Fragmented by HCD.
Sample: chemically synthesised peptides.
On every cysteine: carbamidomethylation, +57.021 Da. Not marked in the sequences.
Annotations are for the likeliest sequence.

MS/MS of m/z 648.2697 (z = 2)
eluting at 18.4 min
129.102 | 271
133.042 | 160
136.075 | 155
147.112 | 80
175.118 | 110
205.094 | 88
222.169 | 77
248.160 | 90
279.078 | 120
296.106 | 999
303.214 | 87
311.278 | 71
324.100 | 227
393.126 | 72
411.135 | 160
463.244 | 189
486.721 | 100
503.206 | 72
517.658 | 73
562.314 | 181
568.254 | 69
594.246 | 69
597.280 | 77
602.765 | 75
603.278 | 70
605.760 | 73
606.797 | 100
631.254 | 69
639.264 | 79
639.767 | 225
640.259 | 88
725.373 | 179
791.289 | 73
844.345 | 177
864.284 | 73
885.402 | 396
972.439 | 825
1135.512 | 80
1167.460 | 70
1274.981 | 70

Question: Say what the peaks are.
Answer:
147.112	y1
303.214	y2
463.244	y3
562.314	y4
725.373	y5
885.402	y6
972.439	y7
486.721	y7^2
1135.512	y8
568.254	y8^2
324.100	b2
411.135	b3
129.102	y1-H2O
393.126	b3-H2O
133.042	a1
296.106	a2
639.264	precursor-H2O^2
639.767	precursor-NH3^2
136.075	immonium Y

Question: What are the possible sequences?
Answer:
1) CYSCYVCRK | 0.99

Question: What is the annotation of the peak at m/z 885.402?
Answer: m/z 885.402 is labelled y6, which refers to the last 6 residues (CYVCRK), charge 1+.